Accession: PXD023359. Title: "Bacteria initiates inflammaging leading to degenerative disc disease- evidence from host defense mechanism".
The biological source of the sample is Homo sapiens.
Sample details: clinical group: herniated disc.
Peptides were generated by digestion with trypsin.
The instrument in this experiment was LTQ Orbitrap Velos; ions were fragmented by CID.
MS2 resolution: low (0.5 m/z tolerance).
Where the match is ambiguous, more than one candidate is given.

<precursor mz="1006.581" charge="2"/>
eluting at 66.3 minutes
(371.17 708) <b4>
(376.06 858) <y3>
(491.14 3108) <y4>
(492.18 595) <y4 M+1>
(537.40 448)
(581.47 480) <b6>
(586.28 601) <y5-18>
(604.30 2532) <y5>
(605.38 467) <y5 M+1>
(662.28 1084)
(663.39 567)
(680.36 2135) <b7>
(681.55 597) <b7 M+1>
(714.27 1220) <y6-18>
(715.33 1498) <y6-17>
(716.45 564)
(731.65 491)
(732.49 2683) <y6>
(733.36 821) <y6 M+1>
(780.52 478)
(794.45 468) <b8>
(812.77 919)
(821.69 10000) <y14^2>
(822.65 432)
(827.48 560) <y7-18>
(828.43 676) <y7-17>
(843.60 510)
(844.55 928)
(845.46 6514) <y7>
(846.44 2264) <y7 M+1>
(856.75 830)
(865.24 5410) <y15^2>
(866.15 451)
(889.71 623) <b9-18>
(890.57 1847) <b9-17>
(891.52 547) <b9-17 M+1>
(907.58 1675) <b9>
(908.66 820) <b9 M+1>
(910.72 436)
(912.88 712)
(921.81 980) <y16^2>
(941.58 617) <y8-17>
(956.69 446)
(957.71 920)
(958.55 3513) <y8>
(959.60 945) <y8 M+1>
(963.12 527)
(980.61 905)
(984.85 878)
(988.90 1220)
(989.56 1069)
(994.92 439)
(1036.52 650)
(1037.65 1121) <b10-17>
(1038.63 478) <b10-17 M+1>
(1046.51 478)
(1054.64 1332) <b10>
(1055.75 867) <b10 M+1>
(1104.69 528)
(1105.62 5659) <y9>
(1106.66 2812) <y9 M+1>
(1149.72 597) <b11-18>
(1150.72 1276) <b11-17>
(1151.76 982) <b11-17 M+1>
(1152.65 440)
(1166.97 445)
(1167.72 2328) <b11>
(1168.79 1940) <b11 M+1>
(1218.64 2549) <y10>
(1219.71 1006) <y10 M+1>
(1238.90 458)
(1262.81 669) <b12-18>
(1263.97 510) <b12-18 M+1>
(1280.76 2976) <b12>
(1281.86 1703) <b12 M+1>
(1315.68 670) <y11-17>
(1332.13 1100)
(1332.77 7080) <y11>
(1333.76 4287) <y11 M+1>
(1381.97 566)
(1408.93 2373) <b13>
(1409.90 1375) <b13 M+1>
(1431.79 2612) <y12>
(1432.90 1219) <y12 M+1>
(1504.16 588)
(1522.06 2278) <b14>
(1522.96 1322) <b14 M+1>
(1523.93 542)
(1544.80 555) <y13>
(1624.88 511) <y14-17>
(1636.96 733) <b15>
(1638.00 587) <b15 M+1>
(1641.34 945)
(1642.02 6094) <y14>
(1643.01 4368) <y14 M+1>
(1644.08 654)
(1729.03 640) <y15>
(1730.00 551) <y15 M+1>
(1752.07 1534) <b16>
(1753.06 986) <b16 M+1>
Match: GLLSPLVNLFILQLN(deam)N(deam)NK
Estimated confidence: fair
Other possibilities: GLLSPLVNLFILQLN(deam)NN(deam)K (speculative)
Localization is not certain.
Organism: Homo sapiens
Measured neutral mass: 2011.147 Da